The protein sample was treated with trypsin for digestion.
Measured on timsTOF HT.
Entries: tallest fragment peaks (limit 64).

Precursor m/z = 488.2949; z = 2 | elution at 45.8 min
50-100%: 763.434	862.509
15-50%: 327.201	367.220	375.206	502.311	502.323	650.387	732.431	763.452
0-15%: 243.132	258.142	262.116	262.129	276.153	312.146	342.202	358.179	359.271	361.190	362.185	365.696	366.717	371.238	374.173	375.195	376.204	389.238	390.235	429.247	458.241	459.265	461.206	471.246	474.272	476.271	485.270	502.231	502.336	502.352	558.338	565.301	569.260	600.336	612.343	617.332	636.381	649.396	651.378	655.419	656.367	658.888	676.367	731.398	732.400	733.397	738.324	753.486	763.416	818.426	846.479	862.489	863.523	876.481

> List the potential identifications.
* IVNFLIEK (confident)

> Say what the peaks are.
{"258.142": "y2-H2O", "276.153": "y2", "327.201": "b3", "389.238": "y3", "474.272": "b4", "502.323": "y4", "649.396": "y5", "763.434": "y6", "862.509": "y7"}